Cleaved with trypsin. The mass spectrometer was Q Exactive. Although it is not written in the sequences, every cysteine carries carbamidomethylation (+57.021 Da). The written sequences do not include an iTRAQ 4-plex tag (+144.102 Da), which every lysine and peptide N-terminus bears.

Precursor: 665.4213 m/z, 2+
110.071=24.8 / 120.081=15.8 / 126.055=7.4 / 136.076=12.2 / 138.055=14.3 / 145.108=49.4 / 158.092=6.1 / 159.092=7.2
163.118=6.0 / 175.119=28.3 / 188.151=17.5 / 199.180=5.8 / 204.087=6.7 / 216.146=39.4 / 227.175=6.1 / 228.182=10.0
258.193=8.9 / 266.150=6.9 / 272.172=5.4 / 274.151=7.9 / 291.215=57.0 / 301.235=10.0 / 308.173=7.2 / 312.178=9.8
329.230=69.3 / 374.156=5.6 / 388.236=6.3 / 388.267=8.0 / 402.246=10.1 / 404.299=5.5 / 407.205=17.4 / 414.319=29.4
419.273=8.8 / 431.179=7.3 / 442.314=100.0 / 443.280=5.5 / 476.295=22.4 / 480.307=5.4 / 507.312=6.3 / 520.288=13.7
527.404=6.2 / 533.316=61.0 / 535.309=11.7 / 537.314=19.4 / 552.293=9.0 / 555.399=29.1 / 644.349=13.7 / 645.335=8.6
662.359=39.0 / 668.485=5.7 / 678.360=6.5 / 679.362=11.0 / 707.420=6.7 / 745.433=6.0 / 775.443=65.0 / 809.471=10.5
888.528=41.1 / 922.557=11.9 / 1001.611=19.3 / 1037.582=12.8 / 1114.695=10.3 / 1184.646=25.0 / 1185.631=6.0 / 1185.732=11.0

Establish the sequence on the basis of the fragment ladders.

With a charge of 2+, the precursor at m/z 665.4213 amounts to 1328.828 Da as a neutral molecule.

y ions read from the C-terminal end; the starting point is water plus a proton (19.018):
y1 291.215: +272.197 = K(+144.10)
y2 419.273: +128.058 = Q
y3 476.295: +57.022 = G
y4 533.316: +57.021 = G
y5 662.359: +129.043 = E
y6 775.443: +113.084 = L/I
y7 888.528: +113.085 = L/I
y8 1001.611: +113.083 = L/I
y9 1114.695: +113.084 = L/I
Taking the last y ion from MH+ leaves 215.14 = A with the terminal +144.10

For the b series, read from the N-terminus and start from a proton (1.007):
b1 216.146: +215.139 = A with the terminal +144.10
b2 329.230: +113.084 = L/I
b3 442.314: +113.084 = L/I
b4 555.399: +113.085 = L/I
b5 668.485: +113.086 = L/I

The match is ALLILEGGQK (calculated mass 1328.827 Da). The masses do not tell L from I, so that choice is not read from the ladders.

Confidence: 99%
Peak annotations:
whole tag 145.11
a1 188.15
internal-LL-28 199.18
b1 216.15
internal-LL 227.18
y1 291.22
a2 301.24
b2 329.23
y2-17 402.25
a3 414.32
y2 419.27
b3 442.31
y3 476.30
a4 527.40
y4 533.32
b4 555.40
y5-18 644.35
y5-17 645.34
y5 662.36
b5 668.49
y6 775.44
y7 888.53
y8 1001.61
y9 1114.70